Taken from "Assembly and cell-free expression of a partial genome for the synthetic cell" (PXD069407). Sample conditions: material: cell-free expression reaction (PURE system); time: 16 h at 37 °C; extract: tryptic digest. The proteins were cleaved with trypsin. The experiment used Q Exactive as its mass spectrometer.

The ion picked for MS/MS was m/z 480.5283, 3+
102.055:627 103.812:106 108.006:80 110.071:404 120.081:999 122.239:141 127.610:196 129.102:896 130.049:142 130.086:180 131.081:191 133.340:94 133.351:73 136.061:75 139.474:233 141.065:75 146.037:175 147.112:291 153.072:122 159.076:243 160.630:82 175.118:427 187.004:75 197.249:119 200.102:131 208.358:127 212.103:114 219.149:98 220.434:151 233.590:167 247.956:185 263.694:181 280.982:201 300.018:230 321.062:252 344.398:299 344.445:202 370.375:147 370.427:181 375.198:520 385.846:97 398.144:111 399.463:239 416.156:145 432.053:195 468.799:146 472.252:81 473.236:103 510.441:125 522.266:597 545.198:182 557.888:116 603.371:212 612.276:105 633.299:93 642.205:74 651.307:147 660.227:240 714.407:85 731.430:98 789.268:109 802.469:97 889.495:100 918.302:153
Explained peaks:
175.118 → y1 +R
375.198 → y3 +AE
522.266 → y4 +F
651.307 → y5 +E
416.156 → b3 +HYD
545.198 → b4 +E
660.227 → b5 +D
789.268 → b6 +E
918.302 → b7 +E
633.299 → y5-H2O
398.144 → b3-H2O
102.055 → imm E
110.071 → imm H
120.081 → imm F
Best candidate: HYDEDEEFAER - near certain, 99%
Mods: none | Chemical formula: C61H82N16O25 | Intensity explained: 37% | Backbone bonds with an ion: 7 of 10 | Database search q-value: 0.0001 | From protein: Arginine--tRNA ligase (argS, Q8XCH2) | Observed mass: 1438.563 Da